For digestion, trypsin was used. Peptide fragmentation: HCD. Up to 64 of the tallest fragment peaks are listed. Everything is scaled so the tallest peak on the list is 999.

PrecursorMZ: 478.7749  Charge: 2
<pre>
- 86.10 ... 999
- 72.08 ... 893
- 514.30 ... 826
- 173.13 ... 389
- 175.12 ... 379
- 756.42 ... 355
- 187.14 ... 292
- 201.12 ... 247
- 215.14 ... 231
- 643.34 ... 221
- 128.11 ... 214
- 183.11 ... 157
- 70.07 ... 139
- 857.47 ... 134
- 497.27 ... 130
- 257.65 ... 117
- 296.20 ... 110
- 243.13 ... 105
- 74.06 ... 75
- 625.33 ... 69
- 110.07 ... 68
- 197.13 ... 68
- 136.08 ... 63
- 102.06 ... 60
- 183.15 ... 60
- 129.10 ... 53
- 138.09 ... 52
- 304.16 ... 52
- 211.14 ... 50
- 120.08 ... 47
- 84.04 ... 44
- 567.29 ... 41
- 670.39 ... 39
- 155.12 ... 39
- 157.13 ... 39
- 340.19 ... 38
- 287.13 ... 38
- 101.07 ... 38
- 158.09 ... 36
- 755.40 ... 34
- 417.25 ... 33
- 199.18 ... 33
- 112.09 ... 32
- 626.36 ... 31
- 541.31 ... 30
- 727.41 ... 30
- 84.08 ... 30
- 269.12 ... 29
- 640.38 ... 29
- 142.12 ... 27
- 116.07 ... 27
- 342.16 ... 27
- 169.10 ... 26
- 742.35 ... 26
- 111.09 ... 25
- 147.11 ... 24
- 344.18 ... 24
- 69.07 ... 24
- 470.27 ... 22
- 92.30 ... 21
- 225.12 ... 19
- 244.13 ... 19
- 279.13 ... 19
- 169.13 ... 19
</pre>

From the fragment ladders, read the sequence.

The precursor sits at m/z 478.7749 with charge 2+, so the neutral mass is 955.535 Da.

The y series goes from the C-terminus, and its starting value is water plus a proton (19.018):
y1 175.12: +156.10 = R
y2 304.16: +129.04 = E
y3 417.25: +113.09 = L/I
y4 514.30: +97.05 = P
y5 643.34: +129.04 = E
y6 756.42: +113.08 = L/I
y7 857.47: +101.05 = T
Last y -> MH+ (whole peptide): 99.07 = V

The match is VTLEPLER (calculated mass 955.534 Da). Note that the steps do not separate L from I.

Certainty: 99%
Ion assignments:
70.07 → immonium P
72.08 → immonium V
74.06 → immonium T
84.04 → immonium E-H2O
86.10 → immonium L/I
102.06 → immonium E
112.09 → immonium R-NH3
158.09 → y_1-NH3
173.13 → a_2
175.12 → y_1
183.11 → b_2-H2O
183.15 → int. PL-CO
187.14 → int. TL-CO
197.13 → int. TL-H2O
201.12 → b_2
211.14 → int. PL
215.14 → int. TL
225.12 → int. LE-H2O
243.13 → int. LE
257.65 → y_4++
287.13 → y_2-NH3
296.20 → b_3-H2O
304.16 → y_2
340.19 → int. LEP
344.18 → int. TLE
417.25 → y_3
497.27 → y_4-NH3
514.30 → y_4
625.33 → y_5-H2O
643.34 → y_5
756.42 → y_6
857.47 → y_7